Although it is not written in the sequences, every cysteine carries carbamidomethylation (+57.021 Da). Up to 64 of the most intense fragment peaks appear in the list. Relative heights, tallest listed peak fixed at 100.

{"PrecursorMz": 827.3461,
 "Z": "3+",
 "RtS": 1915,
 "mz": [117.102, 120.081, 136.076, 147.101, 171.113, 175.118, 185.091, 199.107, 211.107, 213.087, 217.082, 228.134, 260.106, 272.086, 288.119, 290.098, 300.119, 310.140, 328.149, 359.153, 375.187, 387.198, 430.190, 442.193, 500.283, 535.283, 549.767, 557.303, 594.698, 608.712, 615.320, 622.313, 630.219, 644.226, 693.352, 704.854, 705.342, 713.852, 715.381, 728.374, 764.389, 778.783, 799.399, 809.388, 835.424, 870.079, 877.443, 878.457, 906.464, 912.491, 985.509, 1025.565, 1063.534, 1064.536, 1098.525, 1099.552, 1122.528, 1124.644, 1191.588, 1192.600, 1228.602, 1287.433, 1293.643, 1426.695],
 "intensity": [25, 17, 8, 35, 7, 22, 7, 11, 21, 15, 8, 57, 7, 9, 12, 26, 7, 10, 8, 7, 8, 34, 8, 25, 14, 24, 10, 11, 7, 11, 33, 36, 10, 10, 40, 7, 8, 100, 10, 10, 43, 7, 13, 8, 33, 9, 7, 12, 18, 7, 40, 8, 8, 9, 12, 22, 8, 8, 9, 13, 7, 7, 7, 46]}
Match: VCCDDHGWADAASEAAAASGTTTR
Match probability: 90%
Theoretical neutral mass: 2479.0129 Da | Mass error: +1.5 ppm | Intensity explained: 25% | Bonds covered: 11 of 23 | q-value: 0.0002 | Stretches of unproven order: V1-C2, C3-D10, S13-E14, G20-T23
Fragment annotation: [(764.389, "y8"), (693.352, "y7"), (622.313, "y6"), (835.424, "y9"), (535.283, "y5"), (175.118, "y1"), (906.464, "y10"), (288.119, "internal-ASE"), (608.712, "b10 2+"), (644.226, "b11 2+"), (1122.528, "y12"), (778.783, "b14-H2O 2+"), (260.106, "b2"), (359.153, "internal-AASE")]

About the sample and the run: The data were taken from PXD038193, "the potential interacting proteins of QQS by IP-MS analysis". organism=Arabidopsis thaliana. Recorded for this sample: material: anthers; time: flower stage 12-15; genotype: QQS overexpression (35S:QQS-GFP); extract: anti-GFP immunoprecipitation. Proteolysis: trypsin. These are HCD spectra acquired on LTQ.